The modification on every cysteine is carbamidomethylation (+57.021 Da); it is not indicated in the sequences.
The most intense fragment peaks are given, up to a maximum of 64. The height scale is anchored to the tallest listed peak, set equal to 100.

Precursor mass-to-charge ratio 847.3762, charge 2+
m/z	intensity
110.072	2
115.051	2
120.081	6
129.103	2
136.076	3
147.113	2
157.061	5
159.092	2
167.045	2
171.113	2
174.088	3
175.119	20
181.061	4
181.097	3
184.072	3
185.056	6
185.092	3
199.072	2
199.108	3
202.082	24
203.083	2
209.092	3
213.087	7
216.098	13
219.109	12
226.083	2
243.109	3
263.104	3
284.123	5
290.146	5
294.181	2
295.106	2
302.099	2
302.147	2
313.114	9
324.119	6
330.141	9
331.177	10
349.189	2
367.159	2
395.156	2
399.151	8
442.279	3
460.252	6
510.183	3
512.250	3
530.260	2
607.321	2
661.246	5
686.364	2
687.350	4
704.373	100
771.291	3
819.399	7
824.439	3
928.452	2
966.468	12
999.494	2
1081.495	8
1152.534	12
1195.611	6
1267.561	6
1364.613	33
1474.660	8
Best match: SNQPDADFDPFGLDR
Match probability: 0.99
Modifications: none | Formula: C73H104N20O27 | Intensity explained: 74% | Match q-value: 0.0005 | Order not shown by the fragments: S1-N2, G12-L13
Fragment assignments:
imm. F 120.081
internal GL 171.113
a2 174.088
y1 175.119
b2-H2O 184.072
b2-NH3 185.056
internal PD-CO 185.092
b2 202.082
internal PD 213.087
internal NQ 243.109
internal DF 263.104
internal PDA 284.123
y2 290.146
internal DAD 302.099
a3 302.147
b3-NH3 313.114
b3 330.141
internal PDAD 399.151
y4 460.252
internal PFGLD 530.260
y5 607.321
internal PDADFD 661.246
y6-H2O 686.364
y6-NH3 687.350
y6 704.373
y7 819.399
y8 966.468
y9 1081.495
y10 1152.534
y11 1267.561
y12 1364.613
y13-H2O 1474.660

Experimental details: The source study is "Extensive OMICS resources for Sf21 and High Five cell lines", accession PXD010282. Organisms in this study: Spodoptera frugiperda and Trichoplusia ni. Conditions of this sample: strain: Sf21; material: cells; extract: tryptic peptides, high pH reversed-phase prefractionated; method: MaxQuant Andromeda peak list, HCD FTMS. Protein digestion was performed with trypsin. Peaks come from MaxQuant's processed lists, in which most multiply charged fragments are given as 1+.